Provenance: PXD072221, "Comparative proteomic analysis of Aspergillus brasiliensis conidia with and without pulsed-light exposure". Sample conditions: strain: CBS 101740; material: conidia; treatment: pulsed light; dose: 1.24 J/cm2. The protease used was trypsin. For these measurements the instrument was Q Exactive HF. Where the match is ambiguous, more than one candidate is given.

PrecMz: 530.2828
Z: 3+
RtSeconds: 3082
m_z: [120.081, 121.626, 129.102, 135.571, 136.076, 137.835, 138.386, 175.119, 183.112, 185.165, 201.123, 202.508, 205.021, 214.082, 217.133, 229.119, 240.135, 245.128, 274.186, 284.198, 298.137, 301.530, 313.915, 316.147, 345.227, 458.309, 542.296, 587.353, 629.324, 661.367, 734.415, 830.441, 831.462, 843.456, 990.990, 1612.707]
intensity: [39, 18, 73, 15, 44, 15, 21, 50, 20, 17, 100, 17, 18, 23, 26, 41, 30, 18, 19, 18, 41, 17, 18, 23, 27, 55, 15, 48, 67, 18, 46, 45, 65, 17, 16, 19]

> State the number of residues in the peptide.
14 residues long.

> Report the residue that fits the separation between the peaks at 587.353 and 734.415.
The difference is 147.062, which corresponds to phenylalanine (F), residue mass 147.068.

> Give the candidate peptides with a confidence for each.
1) EKGNIDTPFELAVR (0.99)

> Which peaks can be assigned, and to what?
201.123 → internal ID-CO
629.324 → y11-NH3++
831.462 → y7
458.309 → y4
175.119 → y1
587.353 → y5
734.415 → y6
229.119 → internal ID
298.137 → b3-NH3
120.081 → Imm-F
240.135 → b2-H2O
345.227 → y3
217.133 → internal PF-CO
274.186 → y2
284.198 → internal LAV
245.128 → internal PF
542.296 → b5